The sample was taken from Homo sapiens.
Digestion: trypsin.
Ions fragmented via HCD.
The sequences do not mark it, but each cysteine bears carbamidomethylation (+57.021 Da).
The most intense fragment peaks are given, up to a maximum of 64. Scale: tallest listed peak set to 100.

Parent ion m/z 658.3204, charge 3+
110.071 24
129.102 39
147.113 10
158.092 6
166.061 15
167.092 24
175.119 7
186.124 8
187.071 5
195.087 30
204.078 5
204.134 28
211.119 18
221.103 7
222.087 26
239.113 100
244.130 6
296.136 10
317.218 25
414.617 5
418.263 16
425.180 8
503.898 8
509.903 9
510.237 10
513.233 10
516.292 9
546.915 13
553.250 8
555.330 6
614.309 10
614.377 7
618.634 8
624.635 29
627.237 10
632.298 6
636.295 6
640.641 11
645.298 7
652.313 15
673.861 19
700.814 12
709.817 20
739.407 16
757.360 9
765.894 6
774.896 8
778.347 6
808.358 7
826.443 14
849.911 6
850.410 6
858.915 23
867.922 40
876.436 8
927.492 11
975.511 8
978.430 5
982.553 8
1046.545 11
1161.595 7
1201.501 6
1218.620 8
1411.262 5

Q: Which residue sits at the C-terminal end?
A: K (lysine).

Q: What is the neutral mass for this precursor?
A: Taking the proton mass 1.00728 off the m/z and then multiplying by 3 gives 1971.939 Da.

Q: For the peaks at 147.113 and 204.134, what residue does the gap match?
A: The observed gap, 57.021, agrees with the residue mass of glycine (G), 57.021.

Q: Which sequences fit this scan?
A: THGESDKGPHTSPSHTLGK
How sure: firm

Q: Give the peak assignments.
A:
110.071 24 Imm-H
129.102 39 y1-H2O
147.113 10 y1
158.092 6 unknown
166.061 15 unknown
167.092 24 int. HG-CO
175.119 7 unknown
186.124 8 y2-H2O
187.071 5 int. GE
195.087 30 int. HG
204.078 5 unknown
204.134 28 y2
211.119 18 a2
221.103 7 b2-H2O
222.087 26 unknown
239.113 100 b2
244.130 6 int. DK
296.136 10 b3
317.218 25 y3
414.617 5 unknown
418.263 16 y4
425.180 8 b4
503.898 8 unknown
509.903 9 unknown
510.237 10 unknown
513.233 10 unknown
516.292 9 unknown
546.915 13 unknown
553.250 8 unknown
555.330 6 y5
614.309 10 unknown
614.377 7 unknown
618.634 8 unknown
624.635 29 y18(3+)
627.237 10 b6
632.298 6 unknown
636.295 6 unknown
640.641 11 unknown
645.298 7 unknown
652.313 15 p-H2O(3+)
673.861 19 y13(2+)
700.814 12 b14-H2O(2+)
709.817 20 b14(2+)
739.407 16 y7
757.360 9 unknown
765.894 6 y15-H2O(2+)
774.896 8 y15(2+)
778.347 6 b15(2+)
808.358 7 unknown
826.443 14 y8
849.911 6 unknown
850.410 6 unknown
858.915 23 y17-H2O(2+)
867.922 40 y17(2+)
876.436 8 unknown
927.492 11 y9
975.511 8 unknown
978.430 5 unknown
982.553 8 unknown
1046.545 11 y10-H2O
1161.595 7 y11
1201.501 6 unknown
1218.620 8 y12
1411.262 5 unknown